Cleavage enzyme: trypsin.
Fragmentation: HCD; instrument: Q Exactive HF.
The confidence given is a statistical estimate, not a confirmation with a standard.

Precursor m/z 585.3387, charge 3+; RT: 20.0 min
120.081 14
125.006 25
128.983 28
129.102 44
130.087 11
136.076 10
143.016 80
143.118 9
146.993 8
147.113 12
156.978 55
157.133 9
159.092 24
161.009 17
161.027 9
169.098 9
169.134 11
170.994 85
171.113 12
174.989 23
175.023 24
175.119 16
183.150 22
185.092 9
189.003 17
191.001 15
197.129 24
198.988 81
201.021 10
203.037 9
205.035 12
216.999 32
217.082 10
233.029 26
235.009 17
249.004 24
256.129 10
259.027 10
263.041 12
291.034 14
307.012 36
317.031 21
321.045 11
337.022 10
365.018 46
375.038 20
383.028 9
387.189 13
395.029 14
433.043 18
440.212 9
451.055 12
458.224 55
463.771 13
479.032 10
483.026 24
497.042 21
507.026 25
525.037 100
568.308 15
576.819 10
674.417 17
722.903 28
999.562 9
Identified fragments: y1 at 147.113; y6 at 674.417; y14²⁺ at 722.903; b2 at 197.129; y1-H2O at 129.102; y1-NH3 at 130.087; a2 at 169.134
Top hit: VPIPTGSVTDLTANLKK (high)
PTMs: none
Formula: C78H136N20O25
Theoretical neutral mass: 1752.9985 Da
Cleavages seen: 4 of 16
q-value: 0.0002
Precursor neutral mass: 1752.994 Da
Order taken from the database: V1-P2, P4-L11, T12-K16